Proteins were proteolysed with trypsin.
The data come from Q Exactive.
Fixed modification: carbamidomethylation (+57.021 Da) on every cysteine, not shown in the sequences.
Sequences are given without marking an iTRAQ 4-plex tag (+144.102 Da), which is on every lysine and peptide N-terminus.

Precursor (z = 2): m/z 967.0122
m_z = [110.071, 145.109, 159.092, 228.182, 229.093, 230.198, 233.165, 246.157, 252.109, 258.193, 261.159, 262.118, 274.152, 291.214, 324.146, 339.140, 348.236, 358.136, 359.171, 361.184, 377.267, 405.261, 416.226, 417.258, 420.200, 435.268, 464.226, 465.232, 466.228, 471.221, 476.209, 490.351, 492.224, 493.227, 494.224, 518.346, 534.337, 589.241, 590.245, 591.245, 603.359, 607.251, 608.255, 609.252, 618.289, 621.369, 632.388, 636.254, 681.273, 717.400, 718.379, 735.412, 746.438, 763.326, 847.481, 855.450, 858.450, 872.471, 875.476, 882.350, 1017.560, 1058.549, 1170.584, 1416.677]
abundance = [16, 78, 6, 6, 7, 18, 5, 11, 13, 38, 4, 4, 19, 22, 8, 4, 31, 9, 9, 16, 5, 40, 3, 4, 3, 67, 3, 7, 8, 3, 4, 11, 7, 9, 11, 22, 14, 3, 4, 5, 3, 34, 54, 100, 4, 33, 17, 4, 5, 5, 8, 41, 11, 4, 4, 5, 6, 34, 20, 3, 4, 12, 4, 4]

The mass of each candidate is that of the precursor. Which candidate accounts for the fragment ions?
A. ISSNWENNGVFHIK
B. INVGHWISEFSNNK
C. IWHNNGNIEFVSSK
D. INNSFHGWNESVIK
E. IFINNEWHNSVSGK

IFINNEWHNSVSGK, option E. Matched fragment ions of the b and y series: 2 for A, 3 for B, 2 for C, 2 for D and 14 for E.

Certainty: 0.99
Ions assigned:
tag ion 145.109
y3 435.268
y6 735.412
b2 405.261
b1 258.193
y7 872.471
y5 621.369
y2 348.236
y1 291.214
b3 518.346
b6 875.476
a1 230.198
b4 632.388
Imm-H 110.071
y4 534.337
HN internal 252.109
y8 1058.549
a3 490.351
b5 746.438
NNE internal 358.136
WH internal 324.146
y6-NH3 718.379
NN internal 229.093
b6-NH3 858.450
Imm-W 159.092
FI-CO internal 233.165
y7-NH3 855.450
y6-H2O 717.400
a2 377.267
a6 847.481
HNS internal 339.140
y3-H2O 417.258
FI internal 261.159
y5-H2O 603.359
INNE internal 471.221